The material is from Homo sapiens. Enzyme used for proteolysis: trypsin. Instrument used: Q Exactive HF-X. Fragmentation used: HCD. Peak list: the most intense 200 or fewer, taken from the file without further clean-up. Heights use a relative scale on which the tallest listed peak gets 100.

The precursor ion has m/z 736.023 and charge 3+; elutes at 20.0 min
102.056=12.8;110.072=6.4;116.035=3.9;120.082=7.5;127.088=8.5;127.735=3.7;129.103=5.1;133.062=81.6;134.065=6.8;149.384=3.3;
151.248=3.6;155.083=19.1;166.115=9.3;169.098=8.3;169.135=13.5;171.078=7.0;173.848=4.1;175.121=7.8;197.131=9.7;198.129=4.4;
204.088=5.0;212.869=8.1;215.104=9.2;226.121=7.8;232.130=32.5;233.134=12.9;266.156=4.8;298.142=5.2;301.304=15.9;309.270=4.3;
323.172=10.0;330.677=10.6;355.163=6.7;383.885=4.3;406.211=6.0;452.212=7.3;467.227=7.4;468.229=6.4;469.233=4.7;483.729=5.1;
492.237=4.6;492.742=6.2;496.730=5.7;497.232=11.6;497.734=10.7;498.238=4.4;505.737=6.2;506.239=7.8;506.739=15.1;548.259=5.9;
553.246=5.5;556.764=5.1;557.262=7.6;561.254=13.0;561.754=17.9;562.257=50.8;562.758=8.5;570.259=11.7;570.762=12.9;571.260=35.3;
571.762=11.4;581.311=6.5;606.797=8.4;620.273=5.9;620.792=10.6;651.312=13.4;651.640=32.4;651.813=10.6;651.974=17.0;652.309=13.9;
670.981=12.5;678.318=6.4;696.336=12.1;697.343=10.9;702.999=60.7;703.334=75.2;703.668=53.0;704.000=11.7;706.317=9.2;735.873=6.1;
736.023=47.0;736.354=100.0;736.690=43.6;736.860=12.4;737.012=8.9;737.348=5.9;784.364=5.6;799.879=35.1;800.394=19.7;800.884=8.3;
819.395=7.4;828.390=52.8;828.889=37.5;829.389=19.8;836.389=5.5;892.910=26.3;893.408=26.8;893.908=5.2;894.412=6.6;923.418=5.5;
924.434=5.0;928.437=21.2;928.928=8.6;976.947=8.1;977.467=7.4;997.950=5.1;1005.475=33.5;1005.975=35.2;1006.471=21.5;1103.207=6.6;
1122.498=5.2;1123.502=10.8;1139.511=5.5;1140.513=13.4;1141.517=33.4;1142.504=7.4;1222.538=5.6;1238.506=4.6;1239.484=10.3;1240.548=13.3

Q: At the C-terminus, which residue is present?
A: R (arginine).

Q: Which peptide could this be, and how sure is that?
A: {"VPGPAEGPAEPAAEASDEAERR": 0.99}

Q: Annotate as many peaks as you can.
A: 175.121 [y(1)], 166.115 [y(2)++], 266.156 [y(4)++], 330.677 [y(5)++], 467.227 [y(8)++], 651.312 [y(12)++], 799.879 [y(15)++], 828.390 [y(16)++], 892.910 [y(17)++], 928.437 [y(18)++], 976.947 [y(19)++], 651.640 [y(19)+++], 1005.475 [y(20)++], 702.999 [y(21)+++], 197.131 [b(2)], 819.395 [y(16)-H2O++], 169.135 [a(2)], 736.023 [precursor+++], 226.121 [internal-GPA], 298.142 [internal-PAE], 323.172 [internal-PGPA], 355.163 [internal-GPAE], 102.056 [Imm-E], 651.813 [y(12)++ M+1], 651.974 [y(19)+++ M+1], 652.309 [y(19)+++ M+2], 703.334 [y(21)+++ M+1], 703.668 [y(21)+++ M+2], 704.000 [y(21)+++ M+3], 736.354 [precursor+++ M+1], 736.690 [precursor+++ M+2], 828.889 [y(16)++ M+1], 829.389 [y(16)++ M+2], 893.408 [y(17)++ M+1], 893.908 [y(17)++ M+2], 894.412 [y(17)++ M+3], 1005.975 [y(20)++ M+1], 1006.471 [y(20)++ M+2]